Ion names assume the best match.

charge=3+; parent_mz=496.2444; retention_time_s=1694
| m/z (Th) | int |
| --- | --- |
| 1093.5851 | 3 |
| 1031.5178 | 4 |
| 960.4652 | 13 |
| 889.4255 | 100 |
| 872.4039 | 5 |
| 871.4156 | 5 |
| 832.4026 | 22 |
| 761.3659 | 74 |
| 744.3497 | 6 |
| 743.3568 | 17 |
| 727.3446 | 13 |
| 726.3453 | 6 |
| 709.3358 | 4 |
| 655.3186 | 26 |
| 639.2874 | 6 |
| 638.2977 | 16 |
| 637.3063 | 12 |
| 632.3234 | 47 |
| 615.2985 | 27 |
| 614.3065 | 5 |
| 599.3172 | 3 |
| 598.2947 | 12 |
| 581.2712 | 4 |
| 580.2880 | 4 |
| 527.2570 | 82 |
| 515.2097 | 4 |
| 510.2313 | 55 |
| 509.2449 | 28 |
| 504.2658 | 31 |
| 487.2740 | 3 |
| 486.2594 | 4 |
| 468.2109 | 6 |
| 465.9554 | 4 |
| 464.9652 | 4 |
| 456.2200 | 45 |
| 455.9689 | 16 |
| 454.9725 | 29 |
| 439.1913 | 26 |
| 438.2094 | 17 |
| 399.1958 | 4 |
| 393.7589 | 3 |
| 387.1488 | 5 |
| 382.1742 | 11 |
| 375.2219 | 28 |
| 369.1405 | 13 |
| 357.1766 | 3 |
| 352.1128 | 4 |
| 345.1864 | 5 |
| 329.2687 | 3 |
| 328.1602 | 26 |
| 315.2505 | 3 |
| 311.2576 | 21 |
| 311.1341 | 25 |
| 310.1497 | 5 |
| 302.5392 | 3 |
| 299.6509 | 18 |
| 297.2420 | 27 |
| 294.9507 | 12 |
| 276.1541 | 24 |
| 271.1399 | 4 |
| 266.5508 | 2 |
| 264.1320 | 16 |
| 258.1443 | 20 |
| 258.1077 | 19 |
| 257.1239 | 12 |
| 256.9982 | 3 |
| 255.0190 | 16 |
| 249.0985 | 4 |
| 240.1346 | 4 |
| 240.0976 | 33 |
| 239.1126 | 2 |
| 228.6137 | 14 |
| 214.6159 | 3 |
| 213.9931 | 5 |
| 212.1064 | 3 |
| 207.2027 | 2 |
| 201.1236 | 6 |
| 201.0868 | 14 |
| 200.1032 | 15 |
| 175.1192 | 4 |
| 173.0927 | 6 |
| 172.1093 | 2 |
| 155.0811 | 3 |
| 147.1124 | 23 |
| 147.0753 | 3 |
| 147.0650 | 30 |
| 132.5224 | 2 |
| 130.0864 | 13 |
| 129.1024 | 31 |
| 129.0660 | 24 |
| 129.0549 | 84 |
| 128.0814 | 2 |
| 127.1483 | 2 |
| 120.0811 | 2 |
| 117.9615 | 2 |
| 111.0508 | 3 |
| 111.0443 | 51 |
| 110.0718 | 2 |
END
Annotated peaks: {"147.1124": "y1", "276.1541": "y2", "375.2219": "y3", "504.2658": "y4", "632.3234": "y5", "761.3659": "y6", "832.4026": "y7", "889.4255": "y8", "960.4652": "y9", "580.2880": "y11^2", "257.1239": "b2", "328.1602": "b3", "456.2200": "b4", "527.2570": "b5", "598.2947": "b6", "655.3186": "b7", "726.3453": "b8", "129.1024": "y1-H2O", "130.0864": "y1-NH3", "258.1443": "y2-H2O", "486.2594": "y4-H2O", "614.3065": "y5-H2O", "615.2985": "y5-NH3", "743.3568": "y6-H2O", "871.4156": "y8-H2O", "872.4039": "y8-NH3", "239.1126": "b2-H2O", "240.0976": "b2-NH3", "310.1497": "b3-H2O", "311.1341": "b3-NH3", "438.2094": "b4-H2O", "439.1913": "b4-NH3", "509.2449": "b5-H2O", "510.2313": "b5-NH3", "581.2712": "b6-NH3", "637.3063": "b7-H2O", "129.0660": "AG internal", "172.1093": "QA-CO internal", "173.0927": "AE-CO internal", "200.1032": "QA internal", "201.0868": "AE internal", "258.1077": "EQ internal", "271.1399": "AQA internal", "357.1766": "QEV internal", "369.1405": "EQE-H2O internal", "387.1488": "EQE internal", "399.1958": "QAQA internal"}
Proposed sequence: QQAQAAGAEQEVEK
Probability: 0.99
Formula: C60H99N19O25 | Calculated mass: 1485.7059 Da | Precursor error: +3.6 ppm | Matched intensity: 67% | Protein match: Flap endonuclease 1 (FEN1, P39748) | Protein positions: 112-125 | Measured neutral mass: 1485.711 Da

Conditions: The sample was sourced from Homo sapiens. Fragmentation type: HCD.